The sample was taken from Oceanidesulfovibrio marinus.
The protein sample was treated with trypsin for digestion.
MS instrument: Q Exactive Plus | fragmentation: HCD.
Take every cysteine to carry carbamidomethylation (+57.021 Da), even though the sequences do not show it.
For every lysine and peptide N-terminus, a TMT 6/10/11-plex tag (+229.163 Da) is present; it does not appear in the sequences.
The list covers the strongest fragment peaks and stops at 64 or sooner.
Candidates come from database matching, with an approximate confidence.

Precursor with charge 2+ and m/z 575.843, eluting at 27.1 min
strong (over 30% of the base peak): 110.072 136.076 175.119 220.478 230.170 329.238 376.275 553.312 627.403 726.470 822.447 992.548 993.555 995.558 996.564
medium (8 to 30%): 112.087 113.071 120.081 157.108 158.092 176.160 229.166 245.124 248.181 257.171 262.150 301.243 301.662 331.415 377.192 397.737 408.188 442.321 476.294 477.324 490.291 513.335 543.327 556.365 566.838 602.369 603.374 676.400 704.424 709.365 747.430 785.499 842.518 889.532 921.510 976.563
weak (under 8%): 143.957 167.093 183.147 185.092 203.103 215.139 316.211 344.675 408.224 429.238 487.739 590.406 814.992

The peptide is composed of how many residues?
The peptide has 8 residues.

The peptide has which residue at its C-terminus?
R (arginine).

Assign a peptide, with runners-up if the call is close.
VINAVYSR, 0.99

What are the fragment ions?
imm. R-17 (112.087) | imm. Y (136.076) | y(1)-18 (157.108) | y(1)-17 (158.092) | y(1) (175.119) | cleaved tag (230.170) | y(2)-17 (245.124) | y(2) (262.150) | a(1) (301.243) | b(1) (329.238) | y(3)-17 (408.188) | b(2) (442.321) | b(3) (556.365) | parent-18(2+) (566.838) | b(4) (627.403) | y(6) (709.365) | b(5) (726.470) | y(7) (822.447) | b(6) (889.532) | b(7) (976.563)

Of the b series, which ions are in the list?
b1, b2, b3, b4, b5, b6 and b7.

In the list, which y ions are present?
y1, y2, y6 and y7.

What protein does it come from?
Glycosyltransferase family 4 protein (E8L03_13010, A0ABX6NJD7), residues 451 to 458; it is shared, with other genes numbering 1.

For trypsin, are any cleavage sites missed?
Missed sites: 0.